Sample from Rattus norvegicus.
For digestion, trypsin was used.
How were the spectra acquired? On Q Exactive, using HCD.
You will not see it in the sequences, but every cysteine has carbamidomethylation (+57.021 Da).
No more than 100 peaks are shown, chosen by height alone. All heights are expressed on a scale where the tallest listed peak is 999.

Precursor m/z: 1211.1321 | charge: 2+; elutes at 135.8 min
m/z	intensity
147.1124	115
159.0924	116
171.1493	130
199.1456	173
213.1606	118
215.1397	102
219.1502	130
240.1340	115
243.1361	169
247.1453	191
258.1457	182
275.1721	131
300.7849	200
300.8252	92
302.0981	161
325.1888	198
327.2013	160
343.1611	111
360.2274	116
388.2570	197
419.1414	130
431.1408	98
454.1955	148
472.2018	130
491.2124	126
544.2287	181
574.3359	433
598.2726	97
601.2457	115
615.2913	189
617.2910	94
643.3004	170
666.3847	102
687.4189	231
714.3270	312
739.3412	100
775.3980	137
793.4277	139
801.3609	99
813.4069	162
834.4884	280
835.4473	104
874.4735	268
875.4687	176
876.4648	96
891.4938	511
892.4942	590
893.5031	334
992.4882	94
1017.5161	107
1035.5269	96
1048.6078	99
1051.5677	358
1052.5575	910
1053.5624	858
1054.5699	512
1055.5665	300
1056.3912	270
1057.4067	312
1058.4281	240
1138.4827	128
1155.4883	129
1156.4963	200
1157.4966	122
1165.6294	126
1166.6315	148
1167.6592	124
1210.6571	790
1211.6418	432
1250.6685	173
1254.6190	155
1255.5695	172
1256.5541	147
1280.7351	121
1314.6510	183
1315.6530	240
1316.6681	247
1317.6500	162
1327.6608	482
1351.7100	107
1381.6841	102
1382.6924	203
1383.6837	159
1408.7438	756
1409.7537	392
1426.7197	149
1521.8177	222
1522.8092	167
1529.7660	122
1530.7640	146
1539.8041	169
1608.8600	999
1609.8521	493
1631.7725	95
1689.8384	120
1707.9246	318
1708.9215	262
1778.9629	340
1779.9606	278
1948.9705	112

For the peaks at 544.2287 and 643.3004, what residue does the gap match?
Observed 99.0717, residue mass 99.0684, matched to valine (V).

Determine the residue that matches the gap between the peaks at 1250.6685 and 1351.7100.
The difference is 101.0415, which corresponds to threonine (T), residue mass 101.0477.

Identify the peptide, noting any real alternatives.
LEEGDVAVSLGTSDTLFLWLQK
Conf.: very high, 99%

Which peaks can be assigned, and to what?
147.1124 -> y1 | 159.0924 -> immonium W | 215.1397 -> a2 | 243.1361 -> b2 | 258.1457 -> y2-NH3 | 275.1721 -> y2 | 302.0981 -> int EGD | 343.1611 -> int GDVA | 388.2570 -> y3 | 431.1408 -> int EEGD | 544.2287 -> b5 | 574.3359 -> y4 | 643.3004 -> b6 | 687.4189 -> y5 | 714.3270 -> b7 | 813.4069 -> b8 | 834.4884 -> y6 | 1048.6078 -> y8 | 1250.6685 -> y10 | 1351.7100 -> y11 | 1408.7438 -> y12 | 1409.7537 -> y12 isotope | 1521.8177 -> y13 | 1522.8092 -> y13 isotope | 1608.8600 -> y14 | 1609.8521 -> y14 isotope | 1707.9246 -> y15 | 1708.9215 -> y15 isotope | 1778.9629 -> y16 | 1779.9606 -> y16 isotope

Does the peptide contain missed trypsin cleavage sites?
Zero missed sites.